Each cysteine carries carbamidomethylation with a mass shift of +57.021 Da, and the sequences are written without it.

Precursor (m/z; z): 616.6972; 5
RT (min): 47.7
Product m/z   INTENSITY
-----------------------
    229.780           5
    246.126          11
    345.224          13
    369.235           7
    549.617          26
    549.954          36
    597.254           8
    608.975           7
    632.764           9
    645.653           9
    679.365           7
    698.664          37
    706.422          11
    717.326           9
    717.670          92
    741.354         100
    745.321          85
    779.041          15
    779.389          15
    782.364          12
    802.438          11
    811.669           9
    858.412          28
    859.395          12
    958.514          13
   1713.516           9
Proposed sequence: DGRWTELAGCTADFRNRDHDTFLAVR [very likely]
Elemental formula: C131H199N43O42S | Precursor error: +0.6 ppm | Backbone bonds with an ion: 8 of 25 | Protein: Vesicular integral-membrane protein VIP36 (LMAN2, Q12907) | Species: Homo sapiens | Precursor neutral mass: 3078.450 Da | Order not shown by the fragments: D1-E6, C10-D13, F14-D18, H19-D20, T21-L23, A24-R26
Peak annotations: 345.22 is y3 +AVR, 706.42 is y6 +TFL, 958.51 is y8 +HD, 549.62 is y13^3, 698.66 is y17^3, 717.67 is y18^3 +G, 741.35 is y19^3 +A, 779.04 is y20^3 +L, 745.32 is b6, 858.41 is b7 +L, 717.33 is a6, 549.95 is y13^3 13C

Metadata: The material is from Homo sapiens. Conditions of this sample: material: urine; method: MStern blot, Q Exactive, 75 min gradient, DDA. The digestion used trypsin. Precursor fragmentation: HCD.